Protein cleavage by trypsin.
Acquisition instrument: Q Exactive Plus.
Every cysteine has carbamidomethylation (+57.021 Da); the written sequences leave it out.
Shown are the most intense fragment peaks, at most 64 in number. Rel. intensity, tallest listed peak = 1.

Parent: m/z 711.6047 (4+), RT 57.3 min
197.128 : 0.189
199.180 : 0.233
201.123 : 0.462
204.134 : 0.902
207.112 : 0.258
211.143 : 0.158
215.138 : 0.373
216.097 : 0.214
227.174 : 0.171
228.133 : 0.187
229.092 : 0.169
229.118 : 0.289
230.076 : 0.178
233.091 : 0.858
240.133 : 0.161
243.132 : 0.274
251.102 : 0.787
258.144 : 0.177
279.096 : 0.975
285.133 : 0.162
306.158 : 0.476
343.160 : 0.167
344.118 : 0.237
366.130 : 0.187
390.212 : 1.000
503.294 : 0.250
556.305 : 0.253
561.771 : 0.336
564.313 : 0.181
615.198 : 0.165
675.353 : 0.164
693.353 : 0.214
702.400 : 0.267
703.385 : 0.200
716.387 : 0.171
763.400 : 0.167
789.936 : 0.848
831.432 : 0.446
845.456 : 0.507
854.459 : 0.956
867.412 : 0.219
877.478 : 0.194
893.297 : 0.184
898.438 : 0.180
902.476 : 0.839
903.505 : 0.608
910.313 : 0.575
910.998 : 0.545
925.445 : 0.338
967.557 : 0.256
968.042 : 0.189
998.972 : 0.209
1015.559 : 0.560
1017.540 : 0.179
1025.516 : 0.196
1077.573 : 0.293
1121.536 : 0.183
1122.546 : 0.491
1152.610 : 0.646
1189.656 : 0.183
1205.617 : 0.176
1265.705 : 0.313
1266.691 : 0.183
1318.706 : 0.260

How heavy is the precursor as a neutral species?
The expression (m/z − 1.00728) × 4 evaluates to 2842.390 Da.

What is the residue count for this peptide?
26 residues long.

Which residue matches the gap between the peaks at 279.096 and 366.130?
The interval measures 87.034 and matches serine (S), residue mass 87.032.

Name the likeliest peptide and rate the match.
YDSSNNNDLIEGAGKIHLAEAQLWGK
Certainty: 0.99

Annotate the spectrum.
ion	m/z
y2	204.134
y3	390.212
y4	503.294
y6	702.400
y7	831.432
y8	902.476
y9	1015.559
y10	1152.610
y11	1265.705
y15 2+	789.936
y16 2+	854.459
y17 2+	910.998
b2	279.096
b3	366.130
b8	910.313
y16-H2O 2+	845.456
b8-NH3	893.297
a2	251.102
LI-CO internal	199.180
DL-CO internal	201.123
IE-CO internal	215.138
LI internal	227.174
NN internal	229.092
DL internal	229.118
ND internal	230.076
IE internal	243.132
NDL internal	343.160
NND internal	344.118

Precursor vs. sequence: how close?
Theoretical m/z 711.6044; mass error +0.4 ppm.

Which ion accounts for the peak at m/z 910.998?
m/z 910.998 = y17 2+; the last 17 residues (IEGAGKIHLAEAQLWGK), charge 2+.